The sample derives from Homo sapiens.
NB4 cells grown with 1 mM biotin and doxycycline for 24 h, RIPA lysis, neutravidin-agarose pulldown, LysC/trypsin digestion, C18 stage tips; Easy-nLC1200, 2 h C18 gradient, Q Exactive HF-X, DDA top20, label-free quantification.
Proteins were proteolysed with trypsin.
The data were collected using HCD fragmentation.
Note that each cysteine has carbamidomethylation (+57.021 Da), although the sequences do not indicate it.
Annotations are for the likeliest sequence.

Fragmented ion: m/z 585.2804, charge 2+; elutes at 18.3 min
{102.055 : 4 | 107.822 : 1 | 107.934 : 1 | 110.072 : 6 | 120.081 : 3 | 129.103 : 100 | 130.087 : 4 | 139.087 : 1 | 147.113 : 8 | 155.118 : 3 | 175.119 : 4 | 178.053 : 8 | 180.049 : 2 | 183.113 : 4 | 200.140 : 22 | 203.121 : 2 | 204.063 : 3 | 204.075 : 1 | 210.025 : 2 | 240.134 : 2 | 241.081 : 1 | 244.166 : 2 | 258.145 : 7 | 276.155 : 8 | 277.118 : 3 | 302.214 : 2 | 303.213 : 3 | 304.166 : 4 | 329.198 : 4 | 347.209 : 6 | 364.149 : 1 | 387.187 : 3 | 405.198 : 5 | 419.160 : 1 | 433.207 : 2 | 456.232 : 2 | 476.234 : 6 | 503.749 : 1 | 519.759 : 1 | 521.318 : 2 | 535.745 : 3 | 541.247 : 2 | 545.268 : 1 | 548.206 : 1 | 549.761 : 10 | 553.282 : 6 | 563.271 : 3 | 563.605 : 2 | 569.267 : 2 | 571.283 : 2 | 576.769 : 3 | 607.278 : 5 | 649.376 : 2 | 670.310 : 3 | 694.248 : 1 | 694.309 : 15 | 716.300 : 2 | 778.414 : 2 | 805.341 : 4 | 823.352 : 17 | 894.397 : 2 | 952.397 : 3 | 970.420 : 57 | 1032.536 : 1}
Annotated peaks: 147.113 y1 | 276.155 y2 | 405.198 y3 | 476.234 y4 | 607.278 y5 | 694.309 y6 | 823.352 y7 | 970.420 y8 | 549.761 y9++ | 200.140 b2 | 347.209 b3 | 894.397 b8 | 129.103 y1-H2O | 130.087 y1-NH3 | 258.145 y2-H2O | 387.187 y3-H2O | 805.341 y7-H2O | 541.247 y9-NH3++ | 183.113 b2-NH3 | 329.198 b3-H2O | 545.268 b5-H2O | 576.769 precursor-NH3++ | 277.118 int(FE) | 364.149 int(FES) | 419.160 int(ESMA) | 102.055 imm(E) | 120.081 imm(F)
Shortlist:
1. AKFESMAEEK [99%]
Chemical formula: C50H80N12O18S; Calculated monoisotopic mass: 1168.5434 Da; Error: +2.4 ppm; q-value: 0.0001; Source protein: Hematopoietic lineage cell-specific protein (HCLS1, P14317); Precursor neutral mass: 1168.546 Da; Order not shown by the fragments: none
Likely co-fragmented peptide: RPAEDM[Oxidation]EEEQAFKR, charge 3, m/z 584.61; its peaks: 175.119 y1 | 303.213 y2 | 521.318 y4 | 569.267 b5 | 649.376 y5 | 716.300 b6